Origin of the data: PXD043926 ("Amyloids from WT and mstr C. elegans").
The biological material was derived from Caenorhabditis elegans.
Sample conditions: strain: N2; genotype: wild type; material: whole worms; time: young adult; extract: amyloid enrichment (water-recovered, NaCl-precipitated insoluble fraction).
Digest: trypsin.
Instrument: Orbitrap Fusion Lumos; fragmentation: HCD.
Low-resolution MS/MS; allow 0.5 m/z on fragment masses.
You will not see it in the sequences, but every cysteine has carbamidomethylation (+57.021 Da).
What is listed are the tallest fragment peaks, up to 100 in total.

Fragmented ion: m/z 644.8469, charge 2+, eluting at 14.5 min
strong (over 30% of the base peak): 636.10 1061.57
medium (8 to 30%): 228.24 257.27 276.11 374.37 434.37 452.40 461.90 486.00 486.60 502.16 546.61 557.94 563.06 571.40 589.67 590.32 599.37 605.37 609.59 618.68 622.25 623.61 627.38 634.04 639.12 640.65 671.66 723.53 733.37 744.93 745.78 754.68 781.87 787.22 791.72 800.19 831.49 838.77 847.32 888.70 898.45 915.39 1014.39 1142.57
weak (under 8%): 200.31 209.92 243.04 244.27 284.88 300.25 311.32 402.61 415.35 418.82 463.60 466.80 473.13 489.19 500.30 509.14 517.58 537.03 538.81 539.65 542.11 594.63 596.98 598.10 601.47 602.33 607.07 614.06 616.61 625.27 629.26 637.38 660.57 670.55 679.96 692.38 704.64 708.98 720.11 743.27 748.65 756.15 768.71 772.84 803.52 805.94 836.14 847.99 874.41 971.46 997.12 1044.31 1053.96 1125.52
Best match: QVTISRDDVQK
Estimated confidence: 0.98
Modified residues: none
Calculated monoisotopic mass: 1287.6783 Da
Precursor error: +0.8 ppm
Backbone bonds with an ion: 6 of 10
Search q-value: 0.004
Precursor neutral mass: 1287.679 Da
Fragment assignments:
b2	228.24
y3	374.37
y4	489.19
parent-18(2+)	636.10
y6-17	743.27
y7	847.32
b8-17	898.45
b8	915.39
b9	1014.39
y9	1061.57
b10-17	1125.52
b10	1142.57